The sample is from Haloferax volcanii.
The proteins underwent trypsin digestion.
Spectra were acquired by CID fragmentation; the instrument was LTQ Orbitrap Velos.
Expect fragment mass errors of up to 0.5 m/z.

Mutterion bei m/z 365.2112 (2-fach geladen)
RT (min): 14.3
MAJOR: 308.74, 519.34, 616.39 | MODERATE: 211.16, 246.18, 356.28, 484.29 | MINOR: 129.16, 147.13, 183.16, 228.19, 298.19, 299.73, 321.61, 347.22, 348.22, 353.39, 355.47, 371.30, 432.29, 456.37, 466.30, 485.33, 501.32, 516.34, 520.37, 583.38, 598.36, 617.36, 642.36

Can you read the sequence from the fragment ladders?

The uncharged mass of the precursor at m/z 365.2112 (2+) is 728.408 Da.

With water plus a proton (19.018) as the starting point, the y ladder from the C-terminus reads:
y1 147.13: +128.11 = K/Q
y2 246.18: +99.05 = V
y(n) 432.29: +186.11 = a gap, perhaps W, or A + D, or E + G, or S + V
y(n) 519.34: +87.05 = S
y(n) 616.39: +97.05 = P
Delta (MH+ - last y): 113.03 = L/I

The b ions, taken from the N-terminus, build up from a proton (1.007):
b2 211.16: +210.15 = a gap, perhaps L/I + P
b(n) 484.29: +273.13 = a gap, perhaps S + W
b(n) 583.38: +99.09 = V
Step from the last b ion to MH+ less water: 128.02 = K/Q

So far the sequence reads LPS(186.11 Da)V(K/Q), with masses in place of the unread parts. L is written for L/I.

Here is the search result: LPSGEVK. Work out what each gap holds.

GE weighs 186.064, for the gap of 186.11.
The peptide's calculated mass is 728.407 Da.

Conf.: high
Fragment annotation:
147.13: y1
183.16: a2
211.16: b2
228.19: y2-H2O
246.18: y2
299.73: y6-H2O^2+
308.74: y6^2+
356.28: precursor-H2O^2+
432.29: y4
466.30: b5-H2O
484.29: b5
485.33: b5 iso1
501.32: y5-H2O
519.34: y5
520.37: y5 iso1
583.38: b6
616.39: y6
617.36: y6 iso1